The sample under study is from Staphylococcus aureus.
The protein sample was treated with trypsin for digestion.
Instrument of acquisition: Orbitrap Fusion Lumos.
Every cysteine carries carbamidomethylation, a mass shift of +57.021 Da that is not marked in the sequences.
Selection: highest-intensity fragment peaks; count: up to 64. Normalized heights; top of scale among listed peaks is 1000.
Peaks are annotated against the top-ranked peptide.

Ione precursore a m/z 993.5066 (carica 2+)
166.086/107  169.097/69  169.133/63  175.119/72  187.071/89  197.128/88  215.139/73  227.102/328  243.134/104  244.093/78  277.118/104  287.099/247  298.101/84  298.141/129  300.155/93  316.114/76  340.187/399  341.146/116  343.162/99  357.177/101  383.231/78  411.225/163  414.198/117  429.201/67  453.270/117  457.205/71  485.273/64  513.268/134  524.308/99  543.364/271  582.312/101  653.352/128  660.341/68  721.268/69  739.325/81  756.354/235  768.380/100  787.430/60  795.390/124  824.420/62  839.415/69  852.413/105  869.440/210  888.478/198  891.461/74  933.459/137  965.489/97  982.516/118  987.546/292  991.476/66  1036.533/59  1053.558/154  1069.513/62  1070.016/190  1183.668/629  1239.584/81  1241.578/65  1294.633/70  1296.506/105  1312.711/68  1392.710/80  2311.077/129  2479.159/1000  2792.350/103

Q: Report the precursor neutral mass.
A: From (m/z − 1.00728) × 2 we get 1984.999 Da.

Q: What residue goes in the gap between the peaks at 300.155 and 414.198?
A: Gap of 114.043 observed, consistent with residue mass 114.043 for asparagine (N).

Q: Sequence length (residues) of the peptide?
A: The peptide has 18 residues.

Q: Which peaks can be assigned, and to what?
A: 166.086 = y1+, 277.118 = y2-H2O+, 298.101 = int EGE-H2O, 298.141 = int APE, 300.155 = b3+, 316.114 = int EGE, 340.187 = int PEI, 343.162 = int VEN, 357.177 = int NEI, 411.225 = int IAPE, 414.198 = b4+, 429.201 = int IEGE, 453.270 = int PEII, 457.205 = int ENVN, 485.273 = a5+, 513.268 = b5+, 582.312 = int PEIIE, 739.325 = b7-NH3+, 756.354 = b7+, 852.413 = b8-NH3+, 869.440 = b8+, 933.459 = y8+, 965.489 = b9-NH3+, 982.516 = b9+, 1036.533 = b10-NH3+, 1053.558 = b10+

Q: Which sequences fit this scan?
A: {"AVENVNEIIAPEIIEGEF": "confident"}

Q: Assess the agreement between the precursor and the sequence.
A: Error -0.3 ppm vs. calculated m/z 993.5069.

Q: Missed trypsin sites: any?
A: Zero.

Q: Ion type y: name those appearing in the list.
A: y1 and y8.

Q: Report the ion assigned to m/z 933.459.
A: Ion y8+ is the peak at m/z 933.459: the last 8 residues (PEIIEGEF), charge 1+.